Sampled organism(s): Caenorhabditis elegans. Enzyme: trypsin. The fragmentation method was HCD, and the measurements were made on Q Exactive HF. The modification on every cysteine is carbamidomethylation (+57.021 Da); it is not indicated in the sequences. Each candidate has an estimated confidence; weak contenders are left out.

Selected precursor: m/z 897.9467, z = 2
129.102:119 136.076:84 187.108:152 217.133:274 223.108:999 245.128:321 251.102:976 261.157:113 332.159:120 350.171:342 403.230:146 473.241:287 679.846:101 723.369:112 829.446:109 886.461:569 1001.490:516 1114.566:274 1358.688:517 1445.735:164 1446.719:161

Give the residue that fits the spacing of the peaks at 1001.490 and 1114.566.
The peaks are 113.076 apart, matching leucine or isoleucine (L/I) with residue mass 113.084.

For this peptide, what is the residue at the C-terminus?
It is lysine (K).

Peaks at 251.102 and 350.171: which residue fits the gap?
The gap is 99.069, which matches valine (V), residue mass 99.068.

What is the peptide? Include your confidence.
SYVSPFLDGPSLEAANK
Chance of being right: 99%

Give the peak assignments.
y1-H2O (129.102), imm(Y) (136.076), int(VS) (187.108), int(PF-CO) (217.133), a2 (223.108), int(PF) (245.128), b2 (251.102), y2 (261.157), b3-H2O (332.159), b3 (350.171), y4 (403.230), int(PFLD) (473.241), y13++ (679.846), y14++ (723.369), y8 (829.446), y9 (886.461), y10 (1001.490), y11 (1114.566), y13 (1358.688), y14 (1445.735)